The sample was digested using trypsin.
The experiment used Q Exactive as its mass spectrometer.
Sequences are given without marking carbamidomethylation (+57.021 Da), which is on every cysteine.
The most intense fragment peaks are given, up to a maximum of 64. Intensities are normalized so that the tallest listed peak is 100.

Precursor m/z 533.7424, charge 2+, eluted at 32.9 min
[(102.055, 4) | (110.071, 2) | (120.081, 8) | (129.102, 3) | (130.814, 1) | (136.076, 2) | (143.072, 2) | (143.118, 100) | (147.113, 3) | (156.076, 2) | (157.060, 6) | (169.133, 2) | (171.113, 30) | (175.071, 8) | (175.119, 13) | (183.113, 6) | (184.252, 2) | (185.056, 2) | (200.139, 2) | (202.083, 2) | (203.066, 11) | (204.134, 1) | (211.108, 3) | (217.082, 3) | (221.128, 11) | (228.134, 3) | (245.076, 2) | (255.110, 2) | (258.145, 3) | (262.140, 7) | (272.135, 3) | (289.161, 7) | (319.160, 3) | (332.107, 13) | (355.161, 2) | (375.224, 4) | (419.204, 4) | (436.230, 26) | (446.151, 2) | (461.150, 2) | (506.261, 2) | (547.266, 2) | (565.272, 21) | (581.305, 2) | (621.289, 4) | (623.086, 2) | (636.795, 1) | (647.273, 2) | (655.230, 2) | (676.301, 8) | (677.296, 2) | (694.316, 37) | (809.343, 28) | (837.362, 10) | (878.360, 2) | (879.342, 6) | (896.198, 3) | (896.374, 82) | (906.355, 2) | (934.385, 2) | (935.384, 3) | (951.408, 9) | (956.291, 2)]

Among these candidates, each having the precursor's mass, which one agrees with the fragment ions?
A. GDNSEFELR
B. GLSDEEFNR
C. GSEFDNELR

Choice B (GLSDEEFNR). Compare the matched b and y ions: 1 for A, 9 for B and 1 for C.

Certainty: 0.99
Fragment assignments: 175.119: y1 +R; 289.161: y2 +N; 436.230: y3 +F; 565.272: y4 +E; 694.316: y5 +E; 809.343: y6 +D; 896.374: y7 +S; 171.113: b2 +GL; 258.145: b3 +S; 272.135: y2-NH3; 419.204: y3-NH3; 547.266: y4-H2O; 676.301: y5-H2O; 677.296: y5-NH3; 878.360: y7-H2O; 879.342: y7-NH3; 355.161: b4-H2O; 143.118: a2; 175.071: SD-CO internal; 185.056: SD-H2O internal; 203.066: SD internal; 217.082: DE-CO internal; 245.076: DE internal; 332.107: SDE internal; 461.150: SDEE internal; 102.055: immonium E; 120.081: immonium F